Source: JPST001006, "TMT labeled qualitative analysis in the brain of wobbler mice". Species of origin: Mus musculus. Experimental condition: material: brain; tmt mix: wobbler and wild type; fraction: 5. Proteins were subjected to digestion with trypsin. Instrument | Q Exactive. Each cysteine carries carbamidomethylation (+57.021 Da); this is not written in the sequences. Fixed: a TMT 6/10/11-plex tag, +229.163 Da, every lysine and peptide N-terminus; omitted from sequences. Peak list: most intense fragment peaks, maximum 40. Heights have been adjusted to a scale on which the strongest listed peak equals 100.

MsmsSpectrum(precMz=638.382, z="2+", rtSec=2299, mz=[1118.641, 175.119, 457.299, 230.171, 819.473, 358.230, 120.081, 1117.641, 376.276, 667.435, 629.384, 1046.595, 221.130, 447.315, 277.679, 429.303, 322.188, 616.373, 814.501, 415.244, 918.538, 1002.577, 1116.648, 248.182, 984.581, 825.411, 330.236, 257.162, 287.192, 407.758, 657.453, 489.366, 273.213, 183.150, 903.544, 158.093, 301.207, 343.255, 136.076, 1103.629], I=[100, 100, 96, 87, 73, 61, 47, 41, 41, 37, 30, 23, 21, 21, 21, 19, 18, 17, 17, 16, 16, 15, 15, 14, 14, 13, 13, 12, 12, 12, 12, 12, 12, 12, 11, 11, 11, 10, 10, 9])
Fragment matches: 175.119 -> y1; 819.473 -> y7; 918.538 -> y8; 287.192 -> b1; 358.230 -> b2; 457.299 -> b3; 667.435 -> b5; 814.501 -> b6; 1002.577 -> b8; 158.093 -> y1-NH3; 257.162 -> y2-NH3; 984.581 -> b8-H2O; 330.236 -> a2; 429.303 -> a3; 629.384 -> p-H2O^2+; 120.081 -> immonium F; 230.171 -> intact tag
Likeliest peptide: GAVPLFSTVR
Est. probability: 0.99
Other possibilities: -
PTMs: only the fixed ones
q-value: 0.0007
Taxon: Mus musculus
Observed mass: 1274.749 Da
Residues whose order the peaks leave open: P4-L5, S7-T8